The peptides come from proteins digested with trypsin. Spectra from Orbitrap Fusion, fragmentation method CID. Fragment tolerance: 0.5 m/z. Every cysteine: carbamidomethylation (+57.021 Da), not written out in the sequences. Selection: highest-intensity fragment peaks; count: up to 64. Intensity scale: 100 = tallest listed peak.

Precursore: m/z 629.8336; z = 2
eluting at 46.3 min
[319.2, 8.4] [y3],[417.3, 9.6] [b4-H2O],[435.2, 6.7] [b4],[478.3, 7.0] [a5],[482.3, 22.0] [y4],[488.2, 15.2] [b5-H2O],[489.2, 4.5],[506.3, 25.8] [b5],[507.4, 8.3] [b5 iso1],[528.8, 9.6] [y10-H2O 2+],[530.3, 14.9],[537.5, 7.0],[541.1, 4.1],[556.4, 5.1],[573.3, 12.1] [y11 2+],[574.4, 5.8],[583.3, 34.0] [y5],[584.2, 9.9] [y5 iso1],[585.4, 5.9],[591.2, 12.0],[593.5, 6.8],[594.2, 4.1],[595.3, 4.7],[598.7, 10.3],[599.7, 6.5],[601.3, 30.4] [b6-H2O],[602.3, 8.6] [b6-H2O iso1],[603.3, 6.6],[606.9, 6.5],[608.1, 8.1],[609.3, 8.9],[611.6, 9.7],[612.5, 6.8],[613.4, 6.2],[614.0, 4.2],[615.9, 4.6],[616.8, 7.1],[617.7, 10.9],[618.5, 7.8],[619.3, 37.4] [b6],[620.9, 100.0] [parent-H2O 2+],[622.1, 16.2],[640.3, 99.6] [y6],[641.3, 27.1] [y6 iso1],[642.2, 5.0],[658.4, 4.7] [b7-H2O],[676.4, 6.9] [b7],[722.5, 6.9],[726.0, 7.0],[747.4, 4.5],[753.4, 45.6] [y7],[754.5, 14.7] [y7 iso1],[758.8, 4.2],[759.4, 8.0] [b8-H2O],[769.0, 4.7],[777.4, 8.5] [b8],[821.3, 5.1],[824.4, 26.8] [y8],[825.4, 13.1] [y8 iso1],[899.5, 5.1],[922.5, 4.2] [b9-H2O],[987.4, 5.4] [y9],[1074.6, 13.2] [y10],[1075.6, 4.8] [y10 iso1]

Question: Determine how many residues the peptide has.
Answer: Number of residues: 12.

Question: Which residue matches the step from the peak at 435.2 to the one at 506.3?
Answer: The two peaks differ by 71.1; this matches alanine (A), residue mass 71.0.

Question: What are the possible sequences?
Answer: LASYALGTYSGR
How sure: confident
Alternatives: nothing close

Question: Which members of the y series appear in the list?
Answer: y3, y4, y5, y6, y7, y8, y9, y10 and y11.

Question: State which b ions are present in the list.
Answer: b4, b5, b6, b7 and b8.